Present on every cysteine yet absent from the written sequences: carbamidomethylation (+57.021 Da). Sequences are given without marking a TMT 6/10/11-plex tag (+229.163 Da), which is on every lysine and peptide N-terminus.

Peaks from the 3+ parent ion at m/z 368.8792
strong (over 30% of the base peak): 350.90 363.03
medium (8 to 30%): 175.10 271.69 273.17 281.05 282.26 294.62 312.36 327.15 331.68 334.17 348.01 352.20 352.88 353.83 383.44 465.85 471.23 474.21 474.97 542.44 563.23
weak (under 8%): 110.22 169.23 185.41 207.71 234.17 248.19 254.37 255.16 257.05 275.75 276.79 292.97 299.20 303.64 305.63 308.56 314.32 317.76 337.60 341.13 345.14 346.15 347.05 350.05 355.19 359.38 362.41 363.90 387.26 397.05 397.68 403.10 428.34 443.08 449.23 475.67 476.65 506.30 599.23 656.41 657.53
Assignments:
175.10 → y1 +R
312.36 → y2 +H
449.23 → y3 +H
506.30 → y4 +G
563.23 → y5 +G
282.26 → y5++
471.23 → b3 +GIA
542.44 → b4 +A
271.69 → b4++
599.23 → b5 +G
656.41 → b6 +G
465.85 → b8++ +HH
363.03 → precursor-H2O+++
657.53 → b6 13C
Candidates, best first:
  GIAAGGHHR (near certain)
PTMs: only the fixed ones
Formula: C44[13C]4H78N17[15N]O12
Calculated mass: 1103.6151 Da
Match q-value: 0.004
Protein: Pyruvate:ferredoxin oxidoreductase (PAPYR_12211, A0ABQ8U3W5)
Protein positions: 1602-1610
Organism: Paratrimastix pyriformis
Precursor neutral mass: 1103.616 Da
Peptide ends: one end was not made by the enzyme
Residues the ladder does not order: G1-A3

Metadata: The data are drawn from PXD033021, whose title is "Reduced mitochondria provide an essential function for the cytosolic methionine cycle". Sampled organism(s): Paratrimastix pyriformis. Recorded for this sample: material: cells; tmt channels: differential centrifugation subcellular fractions (LOPIT). The digestion used trypsin. Acquisition details: instrument Orbitrap Fusion, fragmentation CID. The fragment scans are low resolution (about ±0.5 m/z).